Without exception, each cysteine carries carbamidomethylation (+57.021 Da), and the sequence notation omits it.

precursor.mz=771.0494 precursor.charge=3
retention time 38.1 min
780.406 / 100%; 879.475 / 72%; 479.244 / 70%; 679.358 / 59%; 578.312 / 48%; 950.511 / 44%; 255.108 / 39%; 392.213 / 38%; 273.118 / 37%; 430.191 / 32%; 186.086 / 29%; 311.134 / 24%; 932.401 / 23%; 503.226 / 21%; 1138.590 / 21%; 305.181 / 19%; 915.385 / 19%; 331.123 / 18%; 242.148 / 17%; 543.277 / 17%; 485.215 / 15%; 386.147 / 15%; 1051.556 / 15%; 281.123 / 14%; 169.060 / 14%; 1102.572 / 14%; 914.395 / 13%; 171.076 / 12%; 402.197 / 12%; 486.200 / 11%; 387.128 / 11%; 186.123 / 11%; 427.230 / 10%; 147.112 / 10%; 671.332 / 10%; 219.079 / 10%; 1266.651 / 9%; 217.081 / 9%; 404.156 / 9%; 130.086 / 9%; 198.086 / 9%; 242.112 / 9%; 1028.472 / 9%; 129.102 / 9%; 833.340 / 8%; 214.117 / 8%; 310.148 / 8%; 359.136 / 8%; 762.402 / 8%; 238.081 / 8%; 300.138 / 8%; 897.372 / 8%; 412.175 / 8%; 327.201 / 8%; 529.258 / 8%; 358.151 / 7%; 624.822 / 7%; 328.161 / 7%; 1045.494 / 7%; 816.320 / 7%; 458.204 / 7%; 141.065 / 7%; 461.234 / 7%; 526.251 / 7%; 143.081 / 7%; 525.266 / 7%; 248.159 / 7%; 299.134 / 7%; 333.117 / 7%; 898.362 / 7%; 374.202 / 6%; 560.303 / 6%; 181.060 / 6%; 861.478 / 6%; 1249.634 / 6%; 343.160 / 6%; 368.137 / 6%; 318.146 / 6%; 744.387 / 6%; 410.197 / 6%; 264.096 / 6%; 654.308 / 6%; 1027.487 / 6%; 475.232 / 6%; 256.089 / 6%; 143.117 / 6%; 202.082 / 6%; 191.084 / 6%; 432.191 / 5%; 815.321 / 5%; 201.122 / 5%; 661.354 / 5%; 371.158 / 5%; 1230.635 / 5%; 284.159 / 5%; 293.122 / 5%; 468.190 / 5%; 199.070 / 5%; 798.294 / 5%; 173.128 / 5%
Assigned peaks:
  147.112 y1 +K
  248.159 y2 +T
  305.181 y3 +G
  392.213 y4 +S
  479.244 y5 +S
  578.312 y6 +V
  679.358 y7 +T
  780.406 y8 +T
  879.475 y9 +V
  950.511 y10 +A
  1051.556 y11 +T
  1138.590 y12 +S
  1266.651 y13 +Q
  186.086 b2 +AN
  273.118 b3 +S
  404.156 b4 +M
  503.226 b5 +V
  833.340 b8 +SEN
  932.401 b9 +V
  1045.494 b10 +I
  129.102 y1-H2O
  130.086 y1-NH3
  374.202 y4-H2O
  461.234 y5-H2O
  560.303 y6-H2O
  661.354 y7-H2O
  762.402 y8-H2O
  624.822 y13-H2O++
  169.060 b2-NH3
  255.108 b3-H2O
  256.089 b3-NH3
  386.147 b4-H2O
  387.128 b4-NH3
  485.215 b5-H2O
  486.200 b5-NH3
  816.320 b8-NH3
  914.395 b9-H2O
  915.385 b9-NH3
  1027.487 b10-H2O
  1028.472 b10-NH3
  475.232 a5
  173.128 VT-CO internal
  186.123 NV-CO internal
  191.084 SM-CO internal
  199.070 SE-H2O internal
  201.122 VT internal
  202.082 NS internal
  214.117 NV internal
  217.081 SE internal
  219.079 SM internal
  242.148 IQ internal
  300.138 SMV-H2O internal
  318.146 SMV internal
  327.201 NVI internal
  331.123 SEN internal
  343.160 ENV internal
  430.191 VSEN internal
  432.191 NSMV internal
Candidate sequences:
1. ANSMVSENVIQSTAVTTVSSGTK | very high
Modified residues: none | Precursor mass error: -4.7 ppm | Explained intensity: 75% | Bond coverage: 19 of 22 | From protein: Aminoacyl tRNA synthase complex-interacting multifunctional protein 1 (AIMP1, Q12904) | Neutral mass: 2310.126 Da

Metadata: Derived from Homo sapiens. Fragmentation: HCD.